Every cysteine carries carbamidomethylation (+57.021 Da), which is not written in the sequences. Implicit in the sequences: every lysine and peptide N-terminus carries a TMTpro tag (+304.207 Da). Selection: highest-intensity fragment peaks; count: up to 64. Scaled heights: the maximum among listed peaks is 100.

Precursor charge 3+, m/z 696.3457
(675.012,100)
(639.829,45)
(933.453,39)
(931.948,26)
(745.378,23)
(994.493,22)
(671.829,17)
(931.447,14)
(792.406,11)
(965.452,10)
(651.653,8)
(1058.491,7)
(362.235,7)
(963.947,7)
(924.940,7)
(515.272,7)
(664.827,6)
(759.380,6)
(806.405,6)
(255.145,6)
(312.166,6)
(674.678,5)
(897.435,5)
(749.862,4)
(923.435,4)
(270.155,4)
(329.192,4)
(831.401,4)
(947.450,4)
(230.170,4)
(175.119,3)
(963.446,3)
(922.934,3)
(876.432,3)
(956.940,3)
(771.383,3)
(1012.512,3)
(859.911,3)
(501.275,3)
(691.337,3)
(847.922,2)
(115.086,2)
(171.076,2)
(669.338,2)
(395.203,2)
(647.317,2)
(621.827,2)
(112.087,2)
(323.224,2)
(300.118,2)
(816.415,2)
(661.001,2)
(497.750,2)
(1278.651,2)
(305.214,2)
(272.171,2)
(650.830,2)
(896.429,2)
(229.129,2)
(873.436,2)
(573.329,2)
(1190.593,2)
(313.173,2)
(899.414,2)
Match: GPNGDAGRP[+15.9949]GEP[+15.9949]GLM[+15.9949]GPR
How sure: likely
Precursor neutral mass: 2086.015 Da
Assigned peaks:
112.087 imm R-17
175.119 y1
255.145 y2-17
272.171 y2
300.118 internal P[+15.9949]GE
305.214 whole tag
312.166 y3-17
329.192 y3
362.235 b1
515.272 b8^2+
573.329 b3
639.829 y13-64^2+
664.827 b11^2+
671.829 y13^2+
675.012 p-64^3+
745.378 b5
749.862 b13^2+
759.380 y7
806.405 b14^2+
816.415 b6
873.436 b7
994.493 y10-64
1012.512 b8-17
1058.491 y10
1278.651 y13-64

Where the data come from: Sampled organism(s): Homo sapiens. The enzyme used for digestion was trypsin. Note that the data were acquired on Orbitrap Exploris 480 with HCD fragmentation.